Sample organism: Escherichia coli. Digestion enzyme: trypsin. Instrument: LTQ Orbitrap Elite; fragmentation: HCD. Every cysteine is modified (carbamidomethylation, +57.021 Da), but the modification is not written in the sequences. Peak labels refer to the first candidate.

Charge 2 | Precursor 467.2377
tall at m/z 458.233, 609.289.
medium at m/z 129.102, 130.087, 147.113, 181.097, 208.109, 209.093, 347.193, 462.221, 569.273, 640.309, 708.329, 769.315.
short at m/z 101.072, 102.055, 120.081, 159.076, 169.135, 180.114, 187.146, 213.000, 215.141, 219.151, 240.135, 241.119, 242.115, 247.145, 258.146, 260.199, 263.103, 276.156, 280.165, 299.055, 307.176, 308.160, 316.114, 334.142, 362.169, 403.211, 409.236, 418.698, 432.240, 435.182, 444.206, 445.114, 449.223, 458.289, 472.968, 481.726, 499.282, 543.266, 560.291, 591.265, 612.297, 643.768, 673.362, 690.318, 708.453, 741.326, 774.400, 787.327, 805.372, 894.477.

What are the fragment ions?
147.113 -> y1, 276.156 -> y2, 347.193 -> y3, 462.221 -> y4, 609.289 -> y5, 403.211 -> y7++, 129.102 -> y1-H2O, 130.087 -> y1-NH3, 258.146 -> y2-H2O, 444.206 -> y4-H2O, 208.109 -> b2-H2O, 209.093 -> b2-NH3, 307.176 -> b3-H2O, 308.160 -> b3-NH3, 569.273 -> b5-H2O, 640.309 -> b6-H2O, 101.072 -> a1, 458.233 -> prec-H2O++, 219.151 -> internal-VF-CO, 247.145 -> internal-VF, 263.103 -> internal-FD, 316.114 -> internal-DAE, 334.142 -> internal-FDA, 362.169 -> internal-VFD, 102.055 -> immonium E, 120.081 -> immonium F

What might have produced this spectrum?
1. QPVFDAEK (prob. 99%)

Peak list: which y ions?
y1, y2, y3, y4, y5 and y7.

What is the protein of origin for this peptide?
Ribosomal RNA small subunit methyltransferase C (rsmC, P39406), residues 150 to 157.